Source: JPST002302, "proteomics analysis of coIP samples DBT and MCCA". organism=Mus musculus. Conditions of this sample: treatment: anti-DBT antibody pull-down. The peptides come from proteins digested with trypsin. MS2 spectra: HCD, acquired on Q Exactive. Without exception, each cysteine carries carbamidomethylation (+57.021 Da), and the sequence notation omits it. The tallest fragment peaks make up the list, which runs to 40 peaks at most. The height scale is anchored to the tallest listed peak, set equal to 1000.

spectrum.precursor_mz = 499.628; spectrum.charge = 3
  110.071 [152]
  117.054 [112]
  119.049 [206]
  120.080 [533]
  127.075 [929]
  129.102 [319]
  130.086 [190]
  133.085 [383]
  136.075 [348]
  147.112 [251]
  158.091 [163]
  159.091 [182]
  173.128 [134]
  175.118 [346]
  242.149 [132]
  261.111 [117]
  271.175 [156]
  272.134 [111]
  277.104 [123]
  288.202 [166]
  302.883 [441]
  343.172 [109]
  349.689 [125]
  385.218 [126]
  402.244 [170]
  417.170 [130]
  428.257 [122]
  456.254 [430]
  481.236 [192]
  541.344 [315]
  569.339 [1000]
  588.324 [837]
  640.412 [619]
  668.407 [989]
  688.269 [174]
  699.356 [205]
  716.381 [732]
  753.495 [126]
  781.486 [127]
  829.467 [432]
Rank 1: RDALLVIQWNIR
Confidence in the match: 99%
Modifications: none | Intensity explained: 61% | Backbone bonds with an ion: 10 of 11 | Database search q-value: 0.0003 | From protein: Myosin-6 (Myh6, Q02566) | Organism: Mus musculus | Measured neutral mass: 1495.862 Da
Fragment assignments:
158.091  y1-NH3
159.091  imm. W
175.118  y1
242.149  IQ internal
271.175  y2-NH3
272.134  b2
288.202  y2
343.172  b3
385.218  y3-NH3
402.244  y3
428.257  a4
456.254  b4
541.344  a5
569.339  b5
588.324  y4
640.412  a6
668.407  b6
699.356  y5-NH3
716.381  y5
753.495  a7
781.486  b7
829.467  y6